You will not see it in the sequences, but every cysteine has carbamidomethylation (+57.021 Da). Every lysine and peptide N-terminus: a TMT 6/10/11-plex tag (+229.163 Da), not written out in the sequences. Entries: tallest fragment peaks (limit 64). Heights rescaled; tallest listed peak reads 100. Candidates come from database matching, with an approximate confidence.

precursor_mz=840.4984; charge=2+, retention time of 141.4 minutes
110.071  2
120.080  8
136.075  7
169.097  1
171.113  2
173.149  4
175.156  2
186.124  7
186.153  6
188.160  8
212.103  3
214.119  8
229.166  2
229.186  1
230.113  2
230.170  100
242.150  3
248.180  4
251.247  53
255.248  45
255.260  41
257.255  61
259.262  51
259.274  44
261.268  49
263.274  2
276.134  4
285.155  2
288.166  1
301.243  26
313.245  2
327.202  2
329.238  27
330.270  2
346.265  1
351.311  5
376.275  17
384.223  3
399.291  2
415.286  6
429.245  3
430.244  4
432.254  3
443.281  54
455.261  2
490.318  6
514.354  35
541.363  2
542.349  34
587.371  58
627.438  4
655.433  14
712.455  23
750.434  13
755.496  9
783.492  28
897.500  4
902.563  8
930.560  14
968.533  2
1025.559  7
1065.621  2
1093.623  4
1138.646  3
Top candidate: VNVIGAFYPNK
Match confidence: 0.99
Modified residues: only the fixed ones
Elemental formula: C74[13C]8H128N16[15N]2O19
Calculated monoisotopic mass: 1678.9812 Da
Matched intensity: 57%
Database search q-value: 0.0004
Species: Mytilus galloprovincialis
Order not fixed by the main ion series: none
Interpreted peaks:
376.275 → y1 +K
490.318 → y2 +N
587.371 → y3 +P
750.434 → y4 +Y
897.500 → y5 +F
968.533 → y6 +A
1025.559 → y7 +G
1138.646 → y8 +I
329.238 → b1 +V
443.281 → b2 +N
542.349 → b3 +V
655.433 → b4 +I
712.455 → b5 +G
783.492 → b6 +A
930.560 → b7 +F
1093.623 → b8 +Y
301.243 → a1
415.286 → a2
514.354 → a3
627.438 → a4
755.496 → a6
902.563 → a7
171.113 → int. IG
186.124 → int. NV-CO
212.103 → int. PN
214.119 → int. NV
242.150 → int. IGA
276.134 → int. GAF
327.202 → int. NVI
384.223 → int. NVIG
120.080 → imm(F)
136.075 → imm(Y)
230.170 → whole tag

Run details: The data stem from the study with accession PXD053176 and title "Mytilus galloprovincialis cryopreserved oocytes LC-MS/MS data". The sample was prepared from Mytilus galloprovincialis. Recorded for this sample: material: oocytes; multiplexed conditions: seawater control, DMSO 1.5 M, ethylene glycol 1.5 M, each cryoprotectant with flash freezing or monitored slow freezing; fraction: 8. Protease for the digest: trypsin. Spectra from LTQ Orbitrap Elite.